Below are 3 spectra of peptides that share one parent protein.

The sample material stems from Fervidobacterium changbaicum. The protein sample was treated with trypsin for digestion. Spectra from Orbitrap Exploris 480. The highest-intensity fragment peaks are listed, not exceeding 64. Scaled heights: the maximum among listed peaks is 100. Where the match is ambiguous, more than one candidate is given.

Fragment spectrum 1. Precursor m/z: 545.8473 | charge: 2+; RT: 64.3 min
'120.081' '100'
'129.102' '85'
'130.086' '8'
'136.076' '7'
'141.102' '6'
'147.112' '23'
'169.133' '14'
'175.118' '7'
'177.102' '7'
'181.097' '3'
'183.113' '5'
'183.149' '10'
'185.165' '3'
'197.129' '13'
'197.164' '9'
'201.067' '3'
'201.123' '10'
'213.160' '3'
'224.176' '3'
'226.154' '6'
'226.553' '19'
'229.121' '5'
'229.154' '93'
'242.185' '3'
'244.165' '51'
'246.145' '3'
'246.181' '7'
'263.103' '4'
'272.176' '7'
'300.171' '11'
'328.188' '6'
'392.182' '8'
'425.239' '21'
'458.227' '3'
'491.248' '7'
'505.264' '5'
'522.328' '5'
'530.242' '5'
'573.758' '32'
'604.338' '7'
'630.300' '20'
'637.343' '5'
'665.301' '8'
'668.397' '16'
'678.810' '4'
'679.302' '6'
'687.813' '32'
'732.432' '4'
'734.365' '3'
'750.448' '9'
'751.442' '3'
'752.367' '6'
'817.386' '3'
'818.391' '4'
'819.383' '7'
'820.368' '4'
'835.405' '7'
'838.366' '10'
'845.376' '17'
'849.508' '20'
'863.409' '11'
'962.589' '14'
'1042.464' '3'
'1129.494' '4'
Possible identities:
1. KLVLDYLVK | confident, 99%
Annotated peaks: y1 = 147.112; y2 = 246.181; y4 = 522.328; y6 = 750.448; y7 = 849.508; y8 = 962.589; b2 = 242.185; b6 = 732.432; y1-H2O = 129.102; y1-NH3 = 130.086; y2-NH3 = 229.154; b2-H2O = 224.176; int VLD = 328.188; int LDY = 392.182; int VLDY = 491.248; int LDYL = 505.264; Imm-Y = 136.076

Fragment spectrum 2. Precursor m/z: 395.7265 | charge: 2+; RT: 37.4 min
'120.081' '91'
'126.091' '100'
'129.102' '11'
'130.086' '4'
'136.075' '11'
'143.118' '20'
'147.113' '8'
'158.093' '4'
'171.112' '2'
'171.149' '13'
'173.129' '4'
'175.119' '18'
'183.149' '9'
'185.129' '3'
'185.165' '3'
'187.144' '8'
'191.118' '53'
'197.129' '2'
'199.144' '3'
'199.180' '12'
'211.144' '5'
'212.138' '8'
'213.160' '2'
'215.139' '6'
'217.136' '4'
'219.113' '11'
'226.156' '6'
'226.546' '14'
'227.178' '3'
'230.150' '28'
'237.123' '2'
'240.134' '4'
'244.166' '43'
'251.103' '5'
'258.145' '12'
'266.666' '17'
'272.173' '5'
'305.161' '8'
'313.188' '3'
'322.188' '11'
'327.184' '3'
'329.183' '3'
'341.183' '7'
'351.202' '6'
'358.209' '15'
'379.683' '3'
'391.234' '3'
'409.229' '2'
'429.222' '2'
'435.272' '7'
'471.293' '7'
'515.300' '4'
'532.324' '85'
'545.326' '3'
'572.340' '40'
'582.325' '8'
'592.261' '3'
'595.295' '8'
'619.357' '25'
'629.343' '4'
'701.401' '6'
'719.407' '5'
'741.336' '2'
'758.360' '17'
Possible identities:
1. AFTLNPK | confident, 99%
Annotated peaks: y1 = 147.113; y2 = 244.166; y3 = 358.209; y4 = 471.293; y5 = 572.340; y6 = 719.407; b2 = 219.113; y1-H2O = 129.102; y1-NH3 = 130.086; y2-H2O = 226.156; y3-NH3 = 341.183; y6-H2O = 701.401; y6-H2O(2+) = 351.202; a2 = 191.118; int TLN = 329.183; Imm-F = 120.081

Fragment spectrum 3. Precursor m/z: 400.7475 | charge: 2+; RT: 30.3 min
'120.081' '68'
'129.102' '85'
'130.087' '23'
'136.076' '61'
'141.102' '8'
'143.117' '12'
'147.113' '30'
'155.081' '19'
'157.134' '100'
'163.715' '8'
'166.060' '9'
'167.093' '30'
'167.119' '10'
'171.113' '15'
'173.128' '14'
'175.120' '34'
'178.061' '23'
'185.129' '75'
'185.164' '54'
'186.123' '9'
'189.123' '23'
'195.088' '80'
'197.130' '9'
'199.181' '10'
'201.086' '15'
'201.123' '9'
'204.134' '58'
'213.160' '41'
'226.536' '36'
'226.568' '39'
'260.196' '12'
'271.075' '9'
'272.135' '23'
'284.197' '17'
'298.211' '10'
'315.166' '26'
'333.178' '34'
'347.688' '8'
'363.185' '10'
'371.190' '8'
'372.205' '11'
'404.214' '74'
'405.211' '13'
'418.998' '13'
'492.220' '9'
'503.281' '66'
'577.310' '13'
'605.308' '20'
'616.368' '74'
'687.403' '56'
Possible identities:
1. IAIVAEGK | confident, 99%
Annotated peaks: y1 = 147.113; y2 = 204.134; y3 = 333.178; y4 = 404.214; y5 = 503.281; y6 = 616.368; y7 = 687.403; b2 = 185.129; b3 = 298.211; y1-H2O = 129.102; y1-NH3 = 130.087; y2-H2O = 186.123; y3-H2O = 315.166; b2-H2O = 167.119; a2 = 157.134; int VA-CO = 143.117; int VA = 171.113; int IV-CO = 185.164; int AE = 201.086; int IV = 213.160; int AIV = 284.197

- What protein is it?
  Sugar ABC transporter ATP-binding protein (CBS1_05970, A0ABX5QT25).

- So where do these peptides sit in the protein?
  AFTLNPK (441-447), KLVLDYLVK (464-472), IAIVAEGK (498-505).

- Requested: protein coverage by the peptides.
  The peptides include 24 of the 534 residues of the protein (4%).